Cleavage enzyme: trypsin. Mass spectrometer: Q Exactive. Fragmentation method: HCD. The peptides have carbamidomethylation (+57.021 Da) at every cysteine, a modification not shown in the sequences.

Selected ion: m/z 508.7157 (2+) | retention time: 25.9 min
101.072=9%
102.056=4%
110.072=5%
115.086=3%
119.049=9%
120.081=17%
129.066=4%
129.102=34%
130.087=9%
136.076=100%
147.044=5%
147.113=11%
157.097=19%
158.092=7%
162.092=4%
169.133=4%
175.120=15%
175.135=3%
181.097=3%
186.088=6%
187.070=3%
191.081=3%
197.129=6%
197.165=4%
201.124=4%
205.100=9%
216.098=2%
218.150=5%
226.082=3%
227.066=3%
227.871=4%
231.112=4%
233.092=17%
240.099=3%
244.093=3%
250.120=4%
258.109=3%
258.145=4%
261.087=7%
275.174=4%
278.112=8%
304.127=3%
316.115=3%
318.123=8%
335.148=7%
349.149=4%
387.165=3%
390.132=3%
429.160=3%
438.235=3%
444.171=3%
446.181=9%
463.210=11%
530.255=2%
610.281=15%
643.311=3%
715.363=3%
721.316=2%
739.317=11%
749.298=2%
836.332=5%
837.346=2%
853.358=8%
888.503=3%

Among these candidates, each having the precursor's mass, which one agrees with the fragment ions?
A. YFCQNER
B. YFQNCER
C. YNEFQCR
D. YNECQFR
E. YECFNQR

Choice C (YNEFQCR). For the b and y ions, the match counts are 2 for A, 2 for B, 7 for C, 5 for D and 2 for E.

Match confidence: confident, 99%
Labelled peaks:
175.120 y1
335.148 y2
463.210 y3
610.281 y4
739.317 y5
853.358 y6
278.112 b2
158.092 y1-17
318.123 y2-17
446.181 y3-17
836.332 y6-17
261.087 b2-17
390.132 b3-17
250.120 a2
216.098 int. NE-28
226.082 int. NE-18
244.093 int. NE
101.072 imm Q
102.056 imm E
120.081 imm F
136.076 imm Y